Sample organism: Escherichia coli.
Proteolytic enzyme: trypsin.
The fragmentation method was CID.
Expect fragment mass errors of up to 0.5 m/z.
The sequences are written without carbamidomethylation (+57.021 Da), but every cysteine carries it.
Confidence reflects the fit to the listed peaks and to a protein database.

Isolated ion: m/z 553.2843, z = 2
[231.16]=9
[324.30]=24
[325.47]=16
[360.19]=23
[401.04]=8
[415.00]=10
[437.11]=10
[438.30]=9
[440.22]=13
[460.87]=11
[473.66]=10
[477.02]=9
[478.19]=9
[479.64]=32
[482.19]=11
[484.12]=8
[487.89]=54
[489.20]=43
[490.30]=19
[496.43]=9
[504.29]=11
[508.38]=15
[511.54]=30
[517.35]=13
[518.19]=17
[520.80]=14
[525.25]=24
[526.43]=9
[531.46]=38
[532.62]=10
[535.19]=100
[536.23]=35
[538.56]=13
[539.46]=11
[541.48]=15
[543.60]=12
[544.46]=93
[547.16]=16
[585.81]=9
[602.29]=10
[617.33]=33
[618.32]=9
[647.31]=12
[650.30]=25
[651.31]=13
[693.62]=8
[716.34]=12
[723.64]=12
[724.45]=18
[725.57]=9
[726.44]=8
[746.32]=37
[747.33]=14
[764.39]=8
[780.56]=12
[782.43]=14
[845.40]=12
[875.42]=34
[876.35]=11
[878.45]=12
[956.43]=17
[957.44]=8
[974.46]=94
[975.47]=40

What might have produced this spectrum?
SLSDTLEEVL
Probability: 99%

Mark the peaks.
974.46 b9, 544.46 precursor-18^2+, 489.20 y4, 975.47 b9 iso1, 746.32 b7, 875.42 b8, 617.33 b6, 360.19 y3, 490.30 y4 iso1, 956.43 b9-18, 747.33 b7 iso1, 876.35 b8 iso1, 504.29 b5, 602.29 y5, 618.32 b6 iso1, 231.16 y2, 957.44 b9-18 iso1